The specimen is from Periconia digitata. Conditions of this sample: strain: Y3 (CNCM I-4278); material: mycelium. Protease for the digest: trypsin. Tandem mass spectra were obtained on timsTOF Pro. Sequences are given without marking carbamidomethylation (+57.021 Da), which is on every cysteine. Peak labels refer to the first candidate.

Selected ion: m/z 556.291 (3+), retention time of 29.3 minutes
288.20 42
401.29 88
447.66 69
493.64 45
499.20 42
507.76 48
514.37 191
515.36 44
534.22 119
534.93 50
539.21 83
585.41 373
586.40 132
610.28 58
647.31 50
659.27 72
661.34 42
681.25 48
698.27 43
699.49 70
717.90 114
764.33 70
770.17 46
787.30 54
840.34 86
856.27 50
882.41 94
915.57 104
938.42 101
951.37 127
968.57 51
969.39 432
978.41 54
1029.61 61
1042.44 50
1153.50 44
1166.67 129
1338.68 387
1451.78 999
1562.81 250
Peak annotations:
y2 288.20
y3 401.29
y4 514.37
y5 585.41
y12-NH3 2+ 661.34
b8 840.34
b9-H2O 951.37
b9 969.39
y9 1029.61
b11 1153.50
y12 1338.68
y13 1451.78
y14-NH3 1562.81
First choice: SQLGDHDSEIAIIIR (prob. 99%)
Formula: C71H119N21O25
Calculated monoisotopic mass: 1665.8686 Da
Share of listed intensity explained: 62%
Backbone bonds with an ion: 9 of 14
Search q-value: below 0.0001
Protein's organism: Periconia digitata
Precursor neutral mass: 1665.851 Da